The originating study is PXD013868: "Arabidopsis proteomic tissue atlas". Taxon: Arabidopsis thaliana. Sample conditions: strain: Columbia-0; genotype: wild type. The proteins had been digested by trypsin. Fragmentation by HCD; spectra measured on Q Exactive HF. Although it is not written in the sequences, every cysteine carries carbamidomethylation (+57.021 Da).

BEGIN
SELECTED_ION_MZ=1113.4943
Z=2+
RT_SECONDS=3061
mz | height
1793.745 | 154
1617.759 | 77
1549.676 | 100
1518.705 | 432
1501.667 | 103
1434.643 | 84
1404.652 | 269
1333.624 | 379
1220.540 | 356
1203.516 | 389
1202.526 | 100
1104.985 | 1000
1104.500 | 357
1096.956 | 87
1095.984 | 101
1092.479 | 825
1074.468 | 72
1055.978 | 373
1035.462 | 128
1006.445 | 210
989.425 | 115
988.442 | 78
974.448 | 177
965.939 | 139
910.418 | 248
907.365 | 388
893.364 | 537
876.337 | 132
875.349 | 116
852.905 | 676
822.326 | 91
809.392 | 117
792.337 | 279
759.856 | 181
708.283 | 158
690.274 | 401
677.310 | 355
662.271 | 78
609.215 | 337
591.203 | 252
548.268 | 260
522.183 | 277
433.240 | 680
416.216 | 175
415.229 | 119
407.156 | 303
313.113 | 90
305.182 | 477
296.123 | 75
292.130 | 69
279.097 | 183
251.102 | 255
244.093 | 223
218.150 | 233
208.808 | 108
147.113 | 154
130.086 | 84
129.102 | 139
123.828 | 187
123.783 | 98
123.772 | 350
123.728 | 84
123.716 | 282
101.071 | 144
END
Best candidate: DYQDSVNALQGKDDEDQSAK (high, 99%)
Modifications: none | Molecular formula: C90H140N26O40 | Error: +0.9 ppm | Backbone bonds with an ion: 19 of 19 | Precursor neutral mass: 2224.974 Da | Order not fixed by the main ion series: none
Fragment assignments: 147.113 = y1 +K | 218.150 = y2 +A | 305.182 = y3 +S | 433.240 = y4 +Q | 548.268 = y5 +D | 677.310 = y6 +E | 792.337 = y7 +D | 907.365 = y8 +D | 1035.462 = y9 +K | 1092.479 = y10 +G | 1220.540 = y11 +Q | 1333.624 = y12 +L | 1404.652 = y13 +A | 1518.705 = y14 +N | 759.856 = y14 2+ | 1617.759 = y15 +V | 809.392 = y15 2+ | 852.905 = y16 2+ +S | 910.418 = y17 2+ +D | 974.448 = y18 2+ +Q | 1055.978 = y19 2+ +Y | 279.097 = b2 +DY | 407.156 = b3 +Q | 522.183 = b4 +D | 609.215 = b5 +S | 708.283 = b6 +V | 822.326 = b7 +N | 893.364 = b8 +A | 1006.445 = b9 +L | 1434.643 = b13 | 1549.676 = b14 +D | 1793.745 = b16 +ED | 129.102 = y1-H2O | 130.086 = y1-NH3 | 415.229 = y4-H2O | 416.216 = y4-NH3 | 1074.468 = y10-H2O | 1202.526 = y11-H2O | 1203.516 = y11-NH3 | 1501.667 = y14-NH3 | 965.939 = y18-NH3 2+ | 591.203 = b5-H2O | 690.274 = b6-H2O | 875.349 = b8-H2O | 876.337 = b8-NH3 | 988.442 = b9-H2O | 989.425 = b9-NH3 | 251.102 = a2 | 1104.985 = parent-NH3 2+ | 244.093 = int(QD) | 292.130 = int(YQ) | 101.071 = Imm-Q